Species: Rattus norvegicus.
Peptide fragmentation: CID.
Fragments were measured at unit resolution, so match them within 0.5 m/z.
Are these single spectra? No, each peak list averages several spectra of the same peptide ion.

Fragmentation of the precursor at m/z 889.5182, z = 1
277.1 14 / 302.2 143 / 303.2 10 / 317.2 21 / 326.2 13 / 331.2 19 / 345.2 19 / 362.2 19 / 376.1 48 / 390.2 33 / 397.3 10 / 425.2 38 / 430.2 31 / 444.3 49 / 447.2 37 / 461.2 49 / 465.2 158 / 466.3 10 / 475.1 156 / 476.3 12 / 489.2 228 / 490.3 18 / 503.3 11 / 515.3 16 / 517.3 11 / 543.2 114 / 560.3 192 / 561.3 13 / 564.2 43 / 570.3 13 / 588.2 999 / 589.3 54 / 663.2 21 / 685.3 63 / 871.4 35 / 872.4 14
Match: LLVVYPW (99%)
PTMs: none
Monoisotopic mass: 888.5109 Da
Share of listed intensity explained: 60%
Matched peaks: 302.2 y2; 465.2 y3; 466.3 y3 isotope; 560.3 a5; 564.2 y4; 588.2 b5; 589.3 b5 isotope; 871.4 precursor-H2O